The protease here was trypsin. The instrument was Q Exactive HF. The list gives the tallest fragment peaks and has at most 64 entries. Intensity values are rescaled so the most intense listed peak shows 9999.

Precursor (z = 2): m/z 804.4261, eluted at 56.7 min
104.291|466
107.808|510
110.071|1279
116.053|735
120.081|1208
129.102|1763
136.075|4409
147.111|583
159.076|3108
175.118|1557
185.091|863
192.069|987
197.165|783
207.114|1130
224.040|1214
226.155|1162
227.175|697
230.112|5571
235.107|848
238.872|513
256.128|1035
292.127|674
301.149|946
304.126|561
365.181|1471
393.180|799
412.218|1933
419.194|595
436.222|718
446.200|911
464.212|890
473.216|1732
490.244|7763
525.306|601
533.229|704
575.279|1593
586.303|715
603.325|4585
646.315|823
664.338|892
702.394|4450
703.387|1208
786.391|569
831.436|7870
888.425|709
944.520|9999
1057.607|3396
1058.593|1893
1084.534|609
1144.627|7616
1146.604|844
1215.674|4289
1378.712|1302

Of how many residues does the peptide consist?
Length: 15 residues.

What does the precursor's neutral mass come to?
1606.838 Da, i.e. (m/z − 1.00728) × 2.

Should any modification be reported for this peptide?
No.

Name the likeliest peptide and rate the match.
* TGAYASLLEVLPSMR (almost certain)

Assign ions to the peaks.
944.520 = y8 | 831.436 = y7 | 490.244 = y4 | 1144.627 = y10 | 230.112 = b3 | 603.325 = y5 | 702.394 = y6 | 136.075 = Y immonium | 1215.674 = b12 | 1057.607 = y9 | 159.076 = b2 | 473.216 = y4-NH3 | 175.118 = y1 | 365.181 = a4 | 207.114 = int(AY-CO) | 446.200 = b5-H2O | 464.212 = b5 | 185.091 = int(PS) | 235.107 = int(AY) | 646.315 = b7-H2O | 393.180 = b4 | 586.303 = y5-NH3 | 533.229 = b6-H2O | 227.175 = int(LL) | 292.127 = int(GAY)

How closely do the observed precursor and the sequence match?
Compared with the calculated m/z (804.4267), the error amounts to -0.8 ppm.

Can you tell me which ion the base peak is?
The ion observed at m/z 944.520 is y8. It represents the last 8 residues (LEVLPSMR), charge 1+.